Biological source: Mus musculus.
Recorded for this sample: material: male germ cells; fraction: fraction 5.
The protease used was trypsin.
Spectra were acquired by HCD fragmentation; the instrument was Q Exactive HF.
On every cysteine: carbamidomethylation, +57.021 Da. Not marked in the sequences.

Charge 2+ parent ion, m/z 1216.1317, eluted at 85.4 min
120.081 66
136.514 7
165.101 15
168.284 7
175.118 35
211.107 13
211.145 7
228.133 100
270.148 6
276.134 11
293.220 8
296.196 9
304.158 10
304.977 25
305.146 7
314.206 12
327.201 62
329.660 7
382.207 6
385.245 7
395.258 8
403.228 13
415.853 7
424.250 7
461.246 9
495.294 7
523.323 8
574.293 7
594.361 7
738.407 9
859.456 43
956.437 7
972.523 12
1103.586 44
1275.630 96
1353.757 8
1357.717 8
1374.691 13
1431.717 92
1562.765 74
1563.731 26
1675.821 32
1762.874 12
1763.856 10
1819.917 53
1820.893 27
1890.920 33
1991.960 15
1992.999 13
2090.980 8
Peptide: VQVLTAGSLMGVGDMISQQLVER (99%)
Mods: none
Molecular formula: C103H179N29O34S2
Precursor mass error: -5.0 ppm
Bond coverage: 17 of 22
Protein match: Mitochondrial inner membrane protein Mpv17 (Mpv17, P19258)
Protein positions: 18-40
Protein's organism: Mus musculus
Peak identities:
- 175.118: y1
- 304.158: y2
- 403.228: y3
- 859.456: y7
- 972.523: y8
- 1103.586: y9
- 1275.630: y11
- 1374.691: y12
- 1431.717: y13
- 1562.765: y14
- 1675.821: y15
- 1762.874: y16
- 1819.917: y17
- 1890.920: y18
- 1991.960: y19
- 228.133: b2
- 327.201: b3
- 211.107: b2-NH3
- 523.323: b5-H2O
- 594.361: b6-H2O
- 738.407: b8-H2O
- 296.196: int(VLT-H2O)
- 314.206: int(VLT)
- 385.245: int(VLTA)